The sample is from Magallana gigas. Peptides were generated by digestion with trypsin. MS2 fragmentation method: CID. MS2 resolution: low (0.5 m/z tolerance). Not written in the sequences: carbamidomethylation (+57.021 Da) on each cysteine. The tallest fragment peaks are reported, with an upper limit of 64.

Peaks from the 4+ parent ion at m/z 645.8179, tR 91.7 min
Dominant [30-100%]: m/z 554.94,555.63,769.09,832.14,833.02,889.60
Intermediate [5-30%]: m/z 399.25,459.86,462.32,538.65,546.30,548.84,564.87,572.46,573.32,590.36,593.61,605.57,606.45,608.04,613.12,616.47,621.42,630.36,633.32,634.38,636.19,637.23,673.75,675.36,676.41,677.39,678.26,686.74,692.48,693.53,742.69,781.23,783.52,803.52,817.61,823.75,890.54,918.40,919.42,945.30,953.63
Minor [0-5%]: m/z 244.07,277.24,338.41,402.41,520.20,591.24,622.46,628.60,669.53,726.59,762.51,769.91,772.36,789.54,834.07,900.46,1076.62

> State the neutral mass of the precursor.
2579.242 Da, the result of (m/z minus 1.00728) times 4.

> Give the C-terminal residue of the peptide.
R (arginine).

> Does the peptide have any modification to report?
No, none.

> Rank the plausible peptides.
RIEFEQDPNNQIMVTEDFAKR
Conf.: confident, 99%

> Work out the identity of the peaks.
y9^2+ at 548.84; y10^2+ +I at 605.57; y11^2+ +Q at 669.53; y12^2+ +N at 726.59; y13^2+ +N at 783.52; y14^2+ +P at 832.14; y14^3+ at 554.94; y15^2+ +D at 889.60; y15^3+ at 593.61; y16^2+ +Q at 953.63; b3 +RIE at 399.25; b4 +F at 546.30; b5 +E at 675.36; b5^2+ at 338.41; b6 +Q at 803.52; b6^2+ at 402.41; b7 +D at 918.40; b7^2+ at 459.86; b7-H2O at 900.46; b11-H2O^2+ at 677.39; y5 or y16^3+ at 636.19; b5 isotope at 676.41; b7 isotope at 919.42